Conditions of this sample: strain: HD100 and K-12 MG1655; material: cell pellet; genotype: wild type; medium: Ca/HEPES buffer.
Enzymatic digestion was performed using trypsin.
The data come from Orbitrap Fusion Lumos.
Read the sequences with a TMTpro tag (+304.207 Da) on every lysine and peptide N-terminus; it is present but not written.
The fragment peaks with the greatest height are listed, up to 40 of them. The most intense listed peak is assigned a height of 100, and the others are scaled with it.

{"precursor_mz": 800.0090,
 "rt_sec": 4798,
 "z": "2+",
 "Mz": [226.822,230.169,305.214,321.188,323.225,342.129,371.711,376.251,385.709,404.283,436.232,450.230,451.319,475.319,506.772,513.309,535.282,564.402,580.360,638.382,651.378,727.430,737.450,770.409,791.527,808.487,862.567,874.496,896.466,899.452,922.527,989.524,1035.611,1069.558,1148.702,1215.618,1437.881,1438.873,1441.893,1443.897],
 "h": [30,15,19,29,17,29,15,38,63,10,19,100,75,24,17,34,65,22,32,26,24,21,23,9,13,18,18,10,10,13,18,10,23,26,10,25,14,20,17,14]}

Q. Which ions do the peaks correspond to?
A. 451.32 y1 +K; 564.40 y2 +I; 791.53 y4 +NL; 862.57 y5 +A; 376.25 b1 +A; 475.32 b2 +V; 638.38 b3 +Y; 737.45 b4 +V; 808.49 b5 +A; 922.53 b6 +N; 1035.61 b7 +L; 1148.70 b8 +I; 305.21 whole tag

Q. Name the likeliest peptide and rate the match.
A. AVYVANLIK
Conf.: firm
Probably co-isolated: AHQEELGIPEDFFEK [z=3] - 513.31 b2; 580.36 y2; 727.43 y3; 770.41 b4; 874.50 y4; 899.45 b5; 989.52 y5; 1069.56 b7; 1215.62 y7